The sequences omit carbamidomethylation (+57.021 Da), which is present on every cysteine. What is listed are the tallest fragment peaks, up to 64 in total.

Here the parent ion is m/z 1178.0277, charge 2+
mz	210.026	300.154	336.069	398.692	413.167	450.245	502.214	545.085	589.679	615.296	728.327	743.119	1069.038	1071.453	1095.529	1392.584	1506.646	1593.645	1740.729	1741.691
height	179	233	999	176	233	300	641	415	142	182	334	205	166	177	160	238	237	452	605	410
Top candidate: SDVEAIFSNSSFDLDYDFQR
Reliability: fairly high, 90%
Chemical formula: C104H147N25O38
Calculated monoisotopic mass: 2354.0339 Da
Precursor mass error: +3.0 ppm
Share of listed intensity explained: 56%
Cleavages seen: 8 of 19
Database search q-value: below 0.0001
Protein: Isoform 3 of Heterogeneous nuclear ribonucleoproteins C1/C2 (HNRNPC, P07910-3)
Residues: 31-50
Observed mass: 2354.041 Da
Order not shown by the fragments: S1-A5, S10-F12, D13-D15, Y16-D17, F18-R20
Matched peaks: 300.15 internal VEA, 413.17 b4-H2O, 450.25 y3, 502.21 b5, 615.30 b6, 728.33 y5, 1071.45 y8, 1392.58 y11, 1506.65 y12, 1593.65 y13, 1740.73 y14

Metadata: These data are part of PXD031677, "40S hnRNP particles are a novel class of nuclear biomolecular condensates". The sample under study is from Homo sapiens. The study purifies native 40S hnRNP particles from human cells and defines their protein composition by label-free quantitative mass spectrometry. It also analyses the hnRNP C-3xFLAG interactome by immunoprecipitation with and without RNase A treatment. Protease for the digest: trypsin.